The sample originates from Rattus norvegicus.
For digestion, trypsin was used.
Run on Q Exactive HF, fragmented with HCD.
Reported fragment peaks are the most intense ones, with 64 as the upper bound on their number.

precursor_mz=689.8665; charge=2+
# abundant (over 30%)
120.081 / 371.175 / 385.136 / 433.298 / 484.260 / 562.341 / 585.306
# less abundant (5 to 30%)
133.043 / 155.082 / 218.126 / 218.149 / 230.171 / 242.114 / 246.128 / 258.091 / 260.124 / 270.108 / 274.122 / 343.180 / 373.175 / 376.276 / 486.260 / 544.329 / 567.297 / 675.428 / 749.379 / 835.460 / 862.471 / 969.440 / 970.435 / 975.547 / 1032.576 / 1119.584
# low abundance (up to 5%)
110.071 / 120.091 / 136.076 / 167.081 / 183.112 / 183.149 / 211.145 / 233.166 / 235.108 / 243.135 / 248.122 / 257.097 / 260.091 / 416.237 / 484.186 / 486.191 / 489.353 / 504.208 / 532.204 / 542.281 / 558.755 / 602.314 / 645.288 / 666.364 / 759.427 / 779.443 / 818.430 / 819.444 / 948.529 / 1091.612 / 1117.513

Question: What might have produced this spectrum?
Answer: (+229.16)-GEWFLLGSPGS (0.99)

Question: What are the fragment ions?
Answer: 120.081 immonium F, 260.124 y_3, 230.171 whole tag, 862.471 b_5, 749.379 b_4, 1032.576 b_7, 242.114 y_3-H2O, 975.547 b_6, 1119.584 b_8, 1091.612 a_8, 416.237 b_2, 602.314 b_3